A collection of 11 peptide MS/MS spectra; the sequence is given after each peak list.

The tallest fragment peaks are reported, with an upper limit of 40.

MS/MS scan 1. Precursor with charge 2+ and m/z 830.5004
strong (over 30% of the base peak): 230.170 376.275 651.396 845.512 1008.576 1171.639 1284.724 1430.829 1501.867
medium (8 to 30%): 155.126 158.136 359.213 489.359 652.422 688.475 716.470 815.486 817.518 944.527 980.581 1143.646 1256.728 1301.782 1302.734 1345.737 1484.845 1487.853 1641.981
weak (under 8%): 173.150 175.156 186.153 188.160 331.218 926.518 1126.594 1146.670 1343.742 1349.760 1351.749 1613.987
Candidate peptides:
1. [TMT6plex]-EK[TMT6plex]EYYLK[TMT6plex]	99%
Fragment annotation:
intact tag	230.170
a1	331.218
b1	359.213
y1	376.275
y2	489.359
y6^2	651.396
y3	652.422
a2	688.475
b2	716.470
y4	815.486
a3	817.518
b3	845.512
y5-H2O	926.518
y5	944.527
a4	980.581
b4	1008.576
a5	1143.646
b5	1171.639
a6	1256.728
b6	1284.724
y6	1301.782

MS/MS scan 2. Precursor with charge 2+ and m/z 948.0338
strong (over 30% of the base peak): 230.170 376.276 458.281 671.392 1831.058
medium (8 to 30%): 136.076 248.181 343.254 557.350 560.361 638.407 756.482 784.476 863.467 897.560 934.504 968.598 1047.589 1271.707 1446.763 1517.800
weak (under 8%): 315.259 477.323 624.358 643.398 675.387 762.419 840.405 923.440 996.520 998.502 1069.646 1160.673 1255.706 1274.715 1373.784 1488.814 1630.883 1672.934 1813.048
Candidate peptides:
1. [TMT6plex]-LDVNIIATSDM[Oxidation]TK[TMT6plex]	99%
Fragment annotation:
intact tag	230.170
a1	315.259
b1	343.254
y1	376.276
b2	458.281
y2	477.323
b3	557.350
y3-CH4SO	560.361
y3	624.358
a4	643.398
b4	671.392
y4-CH4SO	675.387
a5	756.482
y5-CH4SO	762.419
b5	784.476
y6-CH4SO	863.467
b6	897.560
y7-CH4SO	934.504
b7	968.598
y7	998.502
y8-CH4SO	1047.589
b8	1069.646
y9-CH4SO	1160.673
b10	1271.707
y10-CH4SO	1274.715
y11-CH4SO	1373.784
y12-CH4SO	1488.814

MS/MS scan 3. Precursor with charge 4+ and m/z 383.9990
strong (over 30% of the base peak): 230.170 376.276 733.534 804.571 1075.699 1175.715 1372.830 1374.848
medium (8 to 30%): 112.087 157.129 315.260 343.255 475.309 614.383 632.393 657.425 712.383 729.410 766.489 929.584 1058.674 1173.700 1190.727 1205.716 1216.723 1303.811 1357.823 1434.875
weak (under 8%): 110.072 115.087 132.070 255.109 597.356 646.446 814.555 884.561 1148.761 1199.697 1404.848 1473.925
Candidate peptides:
1. [TMT6plex]-IDRDAK[TMT6plex]K[TMT6plex]	99%
Fragment annotation:
immonium R-NH3	112.087
intact tag	230.170
a1	315.260
b1	343.255
y1	376.276
b3-NH3	597.356
b3	614.383
b4-NH3	712.383
b4	729.410
y2	733.534
y3	804.571
y5-NH3	1058.674
y5	1075.699
y6-NH3	1173.700
y6	1190.727

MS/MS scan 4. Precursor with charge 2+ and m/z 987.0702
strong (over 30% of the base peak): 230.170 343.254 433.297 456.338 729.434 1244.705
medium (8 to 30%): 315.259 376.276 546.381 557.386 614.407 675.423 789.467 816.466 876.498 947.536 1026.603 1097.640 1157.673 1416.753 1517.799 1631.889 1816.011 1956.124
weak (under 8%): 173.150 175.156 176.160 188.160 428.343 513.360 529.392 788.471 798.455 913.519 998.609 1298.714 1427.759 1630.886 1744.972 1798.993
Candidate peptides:
1. [TMT6plex]-LLTGDSPLASNELGK[TMT6plex]	99%
Fragment annotation:
intact tag	230.170
a1	315.259
b1	343.254
y1	376.276
a2	428.343
y2	433.297
b2	456.338
a3	529.392
y3	546.381
b3	557.386
b4	614.407
y4	675.423
b5	729.434
a6	788.471
y5	789.467
b6-H2O	798.455
b6	816.466
y6	876.498
b7	913.519
y7	947.536
a8	998.609
b8	1026.603
b9	1097.640
y9	1157.673
y10	1244.705
b11	1298.714
y12	1416.753
b12	1427.759
y13	1517.799
y14	1630.886

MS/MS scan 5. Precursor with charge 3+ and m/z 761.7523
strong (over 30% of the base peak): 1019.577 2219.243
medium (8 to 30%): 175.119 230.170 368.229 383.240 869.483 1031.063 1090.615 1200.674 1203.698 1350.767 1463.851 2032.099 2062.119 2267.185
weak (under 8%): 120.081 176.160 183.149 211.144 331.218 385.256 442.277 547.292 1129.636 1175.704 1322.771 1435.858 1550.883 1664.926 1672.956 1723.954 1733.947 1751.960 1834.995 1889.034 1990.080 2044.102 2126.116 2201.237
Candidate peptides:
1. [TMT6plex]-TSEK[TMT6plex]DALFISNSM[Oxidation]PIR	99%
Fragment annotation:
immonium F	120.081
y1	175.119
intact tag	230.170
b1	331.218
y3-NH3	368.229
y3	385.256
b3	547.292
y8-CH4SO	869.483
b5	1019.577
b6	1090.615
y10-CH4SO	1129.636
a7	1175.704
y11-CH4SO	1200.674
b7	1203.698
a8	1322.771
b8	1350.767
a9	1435.858
b9	1463.851
b10	1550.883
b11	1664.926
y13-CH4SO	1672.956
a12	1723.954
b12-H2O	1733.947
b12	1751.960
b13-CH4SO	1834.995
y15-CH4SO	1889.034

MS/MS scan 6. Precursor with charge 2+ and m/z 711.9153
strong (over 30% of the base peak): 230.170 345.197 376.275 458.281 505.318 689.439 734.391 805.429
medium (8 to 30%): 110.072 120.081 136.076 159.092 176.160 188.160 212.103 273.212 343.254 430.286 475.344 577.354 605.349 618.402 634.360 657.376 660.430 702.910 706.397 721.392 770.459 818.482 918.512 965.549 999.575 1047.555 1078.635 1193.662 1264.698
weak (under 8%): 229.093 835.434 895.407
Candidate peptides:
1. [TMT6plex]-DLFEAIEK[TMT6plex]	99%
Fragment annotation:
immonium F	120.081
intact tag	230.170
b1	345.197
y1	376.275
a2	430.286
b2	458.281
y2	505.318
a3	577.354
b3	605.349
y3	618.402
y4	689.439
p-H2O^2	702.910
a4	706.397
b4	734.391
b5	805.429
y5	818.482
b6	918.512
y6	965.549
b7	1047.555
y7	1078.635

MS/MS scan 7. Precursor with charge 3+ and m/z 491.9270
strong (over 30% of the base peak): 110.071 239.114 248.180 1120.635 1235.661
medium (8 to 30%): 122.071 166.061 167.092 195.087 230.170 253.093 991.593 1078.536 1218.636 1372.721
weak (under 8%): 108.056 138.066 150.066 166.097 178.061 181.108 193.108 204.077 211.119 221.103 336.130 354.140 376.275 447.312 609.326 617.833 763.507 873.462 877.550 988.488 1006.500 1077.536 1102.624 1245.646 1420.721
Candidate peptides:
1. [TMT6plex]-THDENNSAK[TMT6plex]	90%
Fragment annotation:
immonium H	110.071
intact tag	230.170
y1	376.275
y2	447.312
y6-H2O	873.462
y7-H2O	988.488
y7	1006.500

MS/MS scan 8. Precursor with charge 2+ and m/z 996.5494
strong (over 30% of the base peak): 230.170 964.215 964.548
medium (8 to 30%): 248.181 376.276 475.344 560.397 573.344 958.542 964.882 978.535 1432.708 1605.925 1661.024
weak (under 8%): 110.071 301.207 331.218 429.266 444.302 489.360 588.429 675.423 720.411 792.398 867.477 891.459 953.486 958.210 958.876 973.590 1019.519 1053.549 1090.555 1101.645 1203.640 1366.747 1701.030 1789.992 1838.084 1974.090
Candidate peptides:
1. [TMT6plex]-AQMTMVQAINDALK[TMT6plex]	90%
Fragment annotation:
intact tag	230.170
b1	301.207
y1	376.276
b2	429.266
y2	489.360
y3	560.397
y4	675.423
b5	792.398
b6	891.459
y7	973.590
b7	1019.519
b8	1090.555
y8	1101.645
b9	1203.640
b11	1432.708

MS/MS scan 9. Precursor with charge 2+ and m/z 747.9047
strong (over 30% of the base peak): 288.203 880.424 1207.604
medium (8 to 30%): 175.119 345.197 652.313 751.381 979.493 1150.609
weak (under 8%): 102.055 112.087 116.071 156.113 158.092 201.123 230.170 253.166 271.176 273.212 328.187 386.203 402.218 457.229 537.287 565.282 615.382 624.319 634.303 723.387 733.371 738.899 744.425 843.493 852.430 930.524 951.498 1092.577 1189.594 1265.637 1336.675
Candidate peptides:
1. [TMT6plex]-DGYSVEVIDLR	99%
Fragment annotation:
immonium E	102.055
immonium R-NH3	112.087
y1-NH3	158.092
y1	175.119
intact tag	230.170
y2-NH3	271.176
y2	288.203
internal-VEV	328.187
b1	345.197
y3-NH3	386.203
b2	402.218
internal-EVID	457.229
a3	537.287
b3	565.282
y5	615.382
a4	624.319
b4-H2O	634.303
b4	652.313
a5	723.387
b5-H2O	733.371
p-H2O^2	738.899
y6	744.425
b5	751.381
y7	843.493
a6	852.430
b6	880.424
y8	930.524
a7	951.498
b7	979.493
b8	1092.577
y10	1150.609
b9-H2O	1189.594
b9	1207.604

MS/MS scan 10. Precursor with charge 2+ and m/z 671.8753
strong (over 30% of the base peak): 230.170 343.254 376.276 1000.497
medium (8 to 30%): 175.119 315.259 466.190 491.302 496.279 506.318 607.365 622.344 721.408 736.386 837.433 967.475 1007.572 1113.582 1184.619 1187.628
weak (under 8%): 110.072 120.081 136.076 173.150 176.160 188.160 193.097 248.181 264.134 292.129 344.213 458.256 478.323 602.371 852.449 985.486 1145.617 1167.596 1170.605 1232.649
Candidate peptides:
1. [TMT6plex]-IYTNMDK[TMT6plex]	99%
Fragment annotation:
immonium Y	136.076
intact tag	230.170
a1	315.259
b1	343.254
y1	376.276
a2	478.323
y2	491.302
b2	506.318
b3	607.365
y3	622.344
b4	721.408
y4	736.386
y5	837.433
b5	852.449
b6	967.475
y6	1000.497

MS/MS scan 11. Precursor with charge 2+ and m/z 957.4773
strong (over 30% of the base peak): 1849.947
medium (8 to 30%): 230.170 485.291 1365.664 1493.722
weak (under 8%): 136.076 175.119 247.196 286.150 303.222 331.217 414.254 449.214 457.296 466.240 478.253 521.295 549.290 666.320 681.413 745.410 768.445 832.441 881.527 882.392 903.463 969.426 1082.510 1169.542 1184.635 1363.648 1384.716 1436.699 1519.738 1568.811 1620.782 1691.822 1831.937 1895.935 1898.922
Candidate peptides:
1. [TMT6plex]-TM[Oxidation]APVSLSSEAEYQR	99%
Fragment annotation:
immonium Y	136.076
y1	175.119
intact tag	230.170
y2-NH3	286.150
a1	303.222
b1	331.217
b2-CH4SO	414.254
y3-NH3	449.214
y3	466.240
b2	478.253
b3-CH4SO	485.291
a3	521.295
b3	549.290
y5	666.320
b5-CH4SO	681.413
b5	745.410
b6-CH4SO	768.445
b6	832.441
b7-CH4SO	881.527
y7	882.392
y8	969.426
y9	1082.510
y10	1169.542
b10-CH4SO	1184.635
y12	1365.664
b12-CH4SO	1384.716
y13	1436.699
y14-CH4SO	1519.738

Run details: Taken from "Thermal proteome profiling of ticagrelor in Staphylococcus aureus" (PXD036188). Sample organism: Staphylococcus aureus. Two-dimensional thermal proteome profiling (temperature and ticagrelor concentration) was used to find proteins whose stability or abundance changes when Staphylococcus aureus lysate or live cells are exposed to the antiplatelet drug ticagrelor. This was part of a study of drug combinations in Gram-positive bacteria, where ticagrelor synergised with cationic antibiotics. Digestion protease: trypsin. These spectra were measured on Q Exactive.